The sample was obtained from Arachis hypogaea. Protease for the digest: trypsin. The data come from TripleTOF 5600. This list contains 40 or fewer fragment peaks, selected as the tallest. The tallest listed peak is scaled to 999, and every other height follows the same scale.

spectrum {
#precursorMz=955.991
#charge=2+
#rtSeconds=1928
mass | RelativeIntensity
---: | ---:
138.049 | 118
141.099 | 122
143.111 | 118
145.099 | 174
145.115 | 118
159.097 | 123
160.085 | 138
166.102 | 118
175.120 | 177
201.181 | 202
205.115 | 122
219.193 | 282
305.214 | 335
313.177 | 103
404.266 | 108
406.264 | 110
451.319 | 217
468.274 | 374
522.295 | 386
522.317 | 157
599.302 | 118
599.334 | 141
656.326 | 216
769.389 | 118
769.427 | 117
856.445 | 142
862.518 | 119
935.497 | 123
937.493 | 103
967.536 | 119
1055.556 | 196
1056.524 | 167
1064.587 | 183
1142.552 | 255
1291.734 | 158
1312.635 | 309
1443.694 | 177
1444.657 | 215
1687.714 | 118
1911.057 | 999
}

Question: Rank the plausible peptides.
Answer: (+304.21)-YMGISPYGTDAYLR
Certainty: 0.99
Also possible: none close

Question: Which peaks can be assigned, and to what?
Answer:
175.12,y1+
522.30,y4+
1142.55,y10+
1312.64,y12+
1443.69,y13+
468.27,b1+
656.33,b3+
769.43,b4+
856.45,b5+
935.50,b6-H2O+
305.21,tag ion

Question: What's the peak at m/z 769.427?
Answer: m/z 769.427 represents b4+, namely the first 4 residues (YMGI), charge 1+.